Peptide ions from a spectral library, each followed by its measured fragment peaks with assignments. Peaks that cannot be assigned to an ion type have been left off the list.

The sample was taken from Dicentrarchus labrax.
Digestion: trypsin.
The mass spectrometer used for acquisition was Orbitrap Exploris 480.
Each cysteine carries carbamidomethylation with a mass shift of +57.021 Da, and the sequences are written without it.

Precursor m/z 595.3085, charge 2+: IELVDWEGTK
(129.102 7) <y1-H2O>
(130.086 3) <y1-NH3>
(147.113 7) <y1>
(159.091 5) <W immonium>
(185.165 12) <int(LV-CO)>
(213.160 6) <int(LV)>
(215.139 86) <a2>
(243.134 100) <b2>
(248.161 4) <y2>
(274.118 3) <int(DW-CO)>
(287.172 2) <y3-H2O>
(302.113 4) <int(DW)>
(305.182 25) <y3>
(316.129 3) <int(WE)>
(328.187 3) <int(LVD)>
(356.218 15) <b3>
(416.215 4) <y4-H2O>
(431.156 4) <int(DWE)>
(434.224 14) <y4>
(530.224 2) <int(VDWE)>
(602.298 2) <y5-H2O>
(620.304 29) <y5>
(717.320 3) <y6-H2O>
(735.331 58) <y6>
(816.394 3) <y7-H2O>
(834.399 45) <y7>
(929.478 5) <y8-H2O>
(947.483 85) <y8>
(1058.513 9) <y9-H2O>
(1076.526 30) <y9>
P(correct): 0.99

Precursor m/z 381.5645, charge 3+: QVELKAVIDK
(129.102 100) <y1-H2O>
(130.086 29) <y1-NH3>
(147.113 59) <y1>
(200.139 9) <a2>
(210.125 5) <b2-H2O>
(211.108 6) <b2-NH3>
(262.139 34) <y2>
(326.192 8) <b6-H2O(2+)>
(328.704 6) <y6-NH3(2+)>
(337.218 9) <y6(2+)>
(339.167 14) <b3-H2O>
(375.226 24) <y3>
(393.758 8) <y7(2+)>
(449.274 14) <y8-H2O(2+)>
(452.254 10) <b4-H2O>
(474.292 10) <y4>
(545.331 23) <y5>
(652.369 9) <b6-NH3>
(673.424 9) <y6>
P(correct): 0.99

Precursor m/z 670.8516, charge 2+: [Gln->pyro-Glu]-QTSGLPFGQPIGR
(120.080 2) <F immonium>
(175.119 2) <y1>
(183.149 2) <int(LP-CO)>
(211.145 1) <int(LP)>
(213.087 2) <b2>
(217.133 12) <int(PF-CO)>
(232.140 7) <y2>
(245.129 6) <int(PF)>
(282.109 6) <b3-H2O>
(300.118 4) <b3>
(302.150 3) <int(PFG)>
(329.145 3) <a4>
(339.130 27) <b4-H2O>
(357.140 28) <b4>
(430.208 9) <int(PFGQ)>
(436.243 20) <y8(2+)>
(470.224 4) <b5>
(570.339 2) <y5>
(610.328 1) <y6-NH3>
(627.357 23) <y6>
(640.340 1) <int(PFGQPI)>
(774.426 10) <y7>
(854.459 4) <y8-NH3>
(871.478 100) <y8>
P(correct): 0.99

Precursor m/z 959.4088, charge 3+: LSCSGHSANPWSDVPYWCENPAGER
(136.076 8) <Y immonium>
(159.092 13) <W immonium>
(173.129 4) <a2>
(175.119 8) <y1>
(201.124 3) <b2>
(233.129 17) <int(PY-CO)>
(256.145 7) <int(PW-CO)>
(261.123 14) <int(PY)>
(284.139 9) <int(PW)>
(447.204 4) <int(PYW)>
(486.197 22) <int(PWSD)>
(506.218 7) <b10(2+)>
(529.274 14) <y5>
(559.736 5) <y9(2+)>
(585.263 20) <int(PWSDV)>
(599.257 7) <b11(2+)>
(642.275 5) <b6>
(643.315 12) <y6>
(689.797 35) <y11(2+)>
(691.288 8) <b13-H2O(2+)>
(700.287 11) <b13(2+)>
(772.356 12) <y7>
(800.336 8) <b8>
(850.316 5) <int(PYWCEN)>
(914.378 48) <b9>
(932.387 26) <y8>
(1118.470 26) <y9>
(1281.531 12) <y10>
(1378.587 100) <y11>
(1381.565 10) <b13-H2O>
(1399.571 17) <b13>
(1498.641 19) <b14>
(1679.719 5) <y14>
P(correct): 0.99